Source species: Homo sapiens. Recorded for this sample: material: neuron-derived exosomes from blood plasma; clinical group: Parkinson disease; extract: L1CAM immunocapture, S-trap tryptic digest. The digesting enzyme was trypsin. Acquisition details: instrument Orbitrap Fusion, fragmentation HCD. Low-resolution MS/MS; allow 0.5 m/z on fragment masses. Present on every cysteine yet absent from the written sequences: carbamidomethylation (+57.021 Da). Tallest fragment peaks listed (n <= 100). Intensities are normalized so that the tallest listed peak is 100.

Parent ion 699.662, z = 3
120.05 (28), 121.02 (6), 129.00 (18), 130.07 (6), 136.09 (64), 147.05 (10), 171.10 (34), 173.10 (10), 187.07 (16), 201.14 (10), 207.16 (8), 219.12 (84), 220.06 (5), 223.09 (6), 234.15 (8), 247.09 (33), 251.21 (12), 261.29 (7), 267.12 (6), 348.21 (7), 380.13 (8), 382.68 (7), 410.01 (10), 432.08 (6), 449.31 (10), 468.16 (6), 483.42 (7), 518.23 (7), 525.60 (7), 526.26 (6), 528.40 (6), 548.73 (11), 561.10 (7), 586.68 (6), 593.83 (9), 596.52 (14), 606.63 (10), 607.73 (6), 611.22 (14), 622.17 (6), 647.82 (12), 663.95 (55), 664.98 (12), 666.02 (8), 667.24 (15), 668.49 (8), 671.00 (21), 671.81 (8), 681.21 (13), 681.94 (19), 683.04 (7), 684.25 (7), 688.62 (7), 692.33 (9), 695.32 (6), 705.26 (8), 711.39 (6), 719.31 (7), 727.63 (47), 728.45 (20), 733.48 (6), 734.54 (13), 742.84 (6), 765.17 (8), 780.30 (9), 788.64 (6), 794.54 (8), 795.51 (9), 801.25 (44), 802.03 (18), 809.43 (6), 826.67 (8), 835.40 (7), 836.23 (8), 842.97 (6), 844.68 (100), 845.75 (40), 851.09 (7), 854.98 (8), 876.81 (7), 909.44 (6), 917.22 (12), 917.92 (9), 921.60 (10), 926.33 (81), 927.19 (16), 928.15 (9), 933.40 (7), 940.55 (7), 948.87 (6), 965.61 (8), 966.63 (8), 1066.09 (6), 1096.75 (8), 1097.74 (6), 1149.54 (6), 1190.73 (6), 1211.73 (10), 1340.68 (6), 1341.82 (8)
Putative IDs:
  DMYSFLEDMGLKAFTNSK [99%]
Modifications: none; Chemical formula: C93H141N21O30S2; Share of listed intensity explained: 47%; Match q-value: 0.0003; Protein match: Alpha-2-macroglobulin (A2M, P01023); Location: 665-682; Measured neutral mass: 2095.964 Da
Ion assignments: 147.05 (y1 +K) | 234.15 (y2 +S) | 348.21 (y3 +N) | 449.31 (y4 +T) | 596.52 (y5 +F) | 667.24 (y6 +A) | 795.51 (y7 +K) | 965.61 (y9 +GL) | 483.42 (y9(2+)) | 1096.75 (y10 +M) | 548.73 (y10(2+)) | 1211.73 (y11 +D) | 606.63 (y11(2+)) | 1340.68 (y12 +E) | 671.00 (y12(2+)) | 727.63 (y13(2+) +L) | 801.25 (y14(2+) +F) | 844.68 (y15(2+) +S) | 926.33 (y16(2+) +Y) | 247.09 (b2 +DM) | 410.01 (b3 +Y) | 219.12 (a2) | 120.05 (F immonium) | 136.09 (Y immonium) | 1097.74 (y10 iso1)